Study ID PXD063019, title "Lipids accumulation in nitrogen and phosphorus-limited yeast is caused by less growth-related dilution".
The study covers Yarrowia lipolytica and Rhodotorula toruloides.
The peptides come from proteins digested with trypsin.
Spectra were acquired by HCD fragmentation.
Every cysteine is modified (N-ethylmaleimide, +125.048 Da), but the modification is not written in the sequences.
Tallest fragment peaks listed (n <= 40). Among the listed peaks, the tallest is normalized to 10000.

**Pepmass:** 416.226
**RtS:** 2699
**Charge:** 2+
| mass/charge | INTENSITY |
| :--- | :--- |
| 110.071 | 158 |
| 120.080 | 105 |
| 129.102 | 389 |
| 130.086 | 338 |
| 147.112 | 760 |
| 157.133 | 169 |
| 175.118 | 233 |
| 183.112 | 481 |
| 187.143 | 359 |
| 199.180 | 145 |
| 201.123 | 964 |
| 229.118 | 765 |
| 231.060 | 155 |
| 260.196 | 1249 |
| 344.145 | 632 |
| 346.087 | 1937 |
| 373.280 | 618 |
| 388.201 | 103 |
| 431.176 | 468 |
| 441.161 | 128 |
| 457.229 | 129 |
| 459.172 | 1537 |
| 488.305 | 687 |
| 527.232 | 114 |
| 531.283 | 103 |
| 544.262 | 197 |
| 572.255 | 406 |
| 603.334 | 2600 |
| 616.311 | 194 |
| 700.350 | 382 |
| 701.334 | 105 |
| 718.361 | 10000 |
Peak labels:
y1: 147.112
y2: 260.196
y3: 373.280
y4: 488.305
y5: 603.334
y6: 718.361
b2: 229.118
b3: 344.145
b4: 459.172
b5: 572.255
y1-H2O: 129.102
y1-NH3: 130.086
y6-H2O: 700.350
y6-NH3: 701.334
b4-H2O: 441.161
a2: 201.123
a4: 431.176
a5: 544.262
int DD: 231.060
int DDD: 346.087
int DDLL: 457.229
Plausible peptides:
1. IDDDLLK: 99%
Modifications: none
Calculated mass: 830.4385 Da
Neutral mass: 830.437 Da
Order not fixed by the main ion series: none